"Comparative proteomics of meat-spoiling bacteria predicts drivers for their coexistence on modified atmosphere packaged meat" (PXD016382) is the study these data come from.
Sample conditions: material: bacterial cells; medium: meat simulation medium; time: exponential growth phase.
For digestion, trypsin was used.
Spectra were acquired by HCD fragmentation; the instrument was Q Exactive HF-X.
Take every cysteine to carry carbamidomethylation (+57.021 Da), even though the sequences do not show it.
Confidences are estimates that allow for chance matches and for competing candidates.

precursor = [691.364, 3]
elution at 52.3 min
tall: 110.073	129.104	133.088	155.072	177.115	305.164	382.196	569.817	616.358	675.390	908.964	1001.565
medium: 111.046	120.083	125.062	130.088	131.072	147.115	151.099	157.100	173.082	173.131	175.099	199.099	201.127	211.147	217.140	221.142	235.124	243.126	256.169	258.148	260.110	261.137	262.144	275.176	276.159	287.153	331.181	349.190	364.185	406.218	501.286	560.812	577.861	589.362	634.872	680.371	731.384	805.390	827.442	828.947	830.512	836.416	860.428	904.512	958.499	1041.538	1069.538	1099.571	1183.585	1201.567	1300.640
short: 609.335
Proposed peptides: {"GVVCGIRVEEIEDPLMQK": 0.99}
Elemental formula: C88H150N24O29S2; Cleavages seen: 10 of 17; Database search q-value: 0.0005; Residues whose order the peaks leave open: G1-V2, G5-E10, P14-L15
Assignments:
- 129.104: a2
- 616.358: y5
- 908.964: y15(2+)
- 828.947: y14(2+)
- 157.100: b2
- 958.499: y16(2+)
- 147.115: y1
- 258.148: y2-NH3
- 406.218: y3
- 256.169: b3
- 275.176: y2
- 860.428: y7
- 1099.571: b10
- 731.384: y6
- 130.088: y1-NH3